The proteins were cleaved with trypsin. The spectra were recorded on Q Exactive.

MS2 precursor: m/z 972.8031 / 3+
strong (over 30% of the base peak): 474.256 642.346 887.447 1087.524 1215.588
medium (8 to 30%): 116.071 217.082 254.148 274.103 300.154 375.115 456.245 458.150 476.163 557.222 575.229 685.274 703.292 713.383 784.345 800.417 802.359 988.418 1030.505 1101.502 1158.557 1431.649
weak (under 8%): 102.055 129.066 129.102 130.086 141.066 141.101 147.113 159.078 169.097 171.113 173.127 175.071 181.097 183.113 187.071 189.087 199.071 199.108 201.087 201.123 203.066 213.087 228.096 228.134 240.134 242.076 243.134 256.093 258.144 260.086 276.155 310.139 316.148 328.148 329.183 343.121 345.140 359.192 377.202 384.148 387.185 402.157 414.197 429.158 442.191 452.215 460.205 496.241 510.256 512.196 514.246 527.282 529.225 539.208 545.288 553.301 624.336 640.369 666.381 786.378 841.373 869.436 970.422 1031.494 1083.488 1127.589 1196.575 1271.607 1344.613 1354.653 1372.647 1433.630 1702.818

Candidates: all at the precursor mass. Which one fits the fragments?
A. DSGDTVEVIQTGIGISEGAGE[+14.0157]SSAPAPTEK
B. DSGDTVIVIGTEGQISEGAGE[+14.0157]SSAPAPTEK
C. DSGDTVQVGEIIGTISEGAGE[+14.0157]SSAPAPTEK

Which one? C, DSGDTVQVGEIIGTISEGAGE[+14.0157]SSAPAPTEK. Matched b and y ions stand at 21 for A, 21 for B and 27 for C.

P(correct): 90%
Assignments:
m/z 102.055: immonium E
m/z 129.066: internal GA
m/z 129.102: y1-H2O
m/z 130.086: y1-NH3
m/z 141.066: internal GT-H2O
m/z 141.101: internal AP-CO
m/z 147.113: y1
m/z 159.078: internal GT
m/z 169.097: internal AP
m/z 171.113: internal IG
m/z 173.127: internal TV-CO
m/z 175.071: a2
m/z 181.097: internal PT-H2O
m/z 183.113: internal TV-H2O
m/z 187.071: internal GE
m/z 189.087: internal DT-CO
m/z 199.071: internal DT-H2O
m/z 199.108: internal PT
m/z 201.087: internal GE[+14.0157]
m/z 201.123: internal TV
m/z 203.066: b2
m/z 217.082: internal DT
m/z 228.134: internal VQ
m/z 240.134: internal APA
m/z 242.076: b3-H2O
m/z 243.134: internal EI
m/z 256.093: internal GDT-H2O
m/z 258.144: y2-H2O
m/z 260.086: b3
m/z 274.103: internal GDT
m/z 276.155: y2
m/z 300.154: internal GEI
m/z 310.139: internal PTE-H2O
m/z 316.148: internal DTV
m/z 328.148: internal PTE
m/z 329.183: internal TVQ
m/z 345.140: internal SEGA
m/z 359.192: y3-H2O
m/z 375.115: b4
m/z 377.202: y3
m/z 387.185: internal ISEG
m/z 414.197: internal QVGE
m/z 456.245: y4-H2O
m/z 458.150: b5-H2O
m/z 474.256: y4
m/z 476.163: b5
m/z 496.241: internal PAPTE
m/z 527.282: y5-H2O
m/z 545.288: y5
m/z 557.222: b6-H2O
m/z 575.229: b6
m/z 624.336: y6-H2O
m/z 642.346: y6
m/z 685.274: b7-H2O
m/z 703.292: b7
m/z 713.383: y7
m/z 784.345: b8-H2O
m/z 800.417: y8
m/z 802.359: b8
m/z 841.373: b9-H2O
m/z 869.436: y9-H2O
m/z 887.447: y9
m/z 970.422: b10-H2O
m/z 988.418: b10
m/z 1030.505: y10
m/z 1083.488: b11-H2O
m/z 1087.524: y11
m/z 1101.502: b11
m/z 1158.557: y12
m/z 1196.575: b12-H2O
m/z 1215.588: y13
m/z 1271.607: b13
m/z 1344.613: y14
m/z 1354.653: b14-H2O
m/z 1372.647: b14
m/z 1431.649: y15
m/z 1702.818: y18